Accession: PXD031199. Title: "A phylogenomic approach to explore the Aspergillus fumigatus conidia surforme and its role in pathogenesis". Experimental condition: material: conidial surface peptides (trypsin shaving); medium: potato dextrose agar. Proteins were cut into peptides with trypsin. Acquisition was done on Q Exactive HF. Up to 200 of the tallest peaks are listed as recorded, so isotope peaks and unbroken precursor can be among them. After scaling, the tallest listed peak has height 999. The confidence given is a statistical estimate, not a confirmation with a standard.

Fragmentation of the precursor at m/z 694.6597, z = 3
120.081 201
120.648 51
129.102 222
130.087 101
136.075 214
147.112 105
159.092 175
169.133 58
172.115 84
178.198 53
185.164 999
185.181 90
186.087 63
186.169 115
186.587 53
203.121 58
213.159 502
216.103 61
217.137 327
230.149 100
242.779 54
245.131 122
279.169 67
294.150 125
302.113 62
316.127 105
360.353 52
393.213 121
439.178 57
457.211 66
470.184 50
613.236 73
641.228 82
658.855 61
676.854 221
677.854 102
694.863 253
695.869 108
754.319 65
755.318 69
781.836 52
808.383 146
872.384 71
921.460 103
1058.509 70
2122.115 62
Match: LVMLSDWDHLTGQEYM[Oxidation]K
Match probability: 0.90
Monoisotopic mass: 2080.9598 Da
Precursor error: -1.2 ppm
Share of listed intensity explained: 61%
Bonds covered: 5 of 16
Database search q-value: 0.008
Protein: Laccase abr2 (abr2, E9RBR0)
Peak identities:
129.102 → y1-H2O
130.087 → y1-NH3
136.075 → imm(Y)
147.112 → y1
159.092 → imm(W)
185.164 → a2
186.087 → internal GQ
186.169 → a2 isotope
213.159 → b2
217.137 → internal ML-CO
230.149 → y2-CH4SO
245.131 → internal ML
294.150 → y2
302.113 → internal DW
393.213 → y3-CH4SO
457.211 → y3
754.319 → y6-NH3
808.383 → y7-CH4SO
872.384 → y7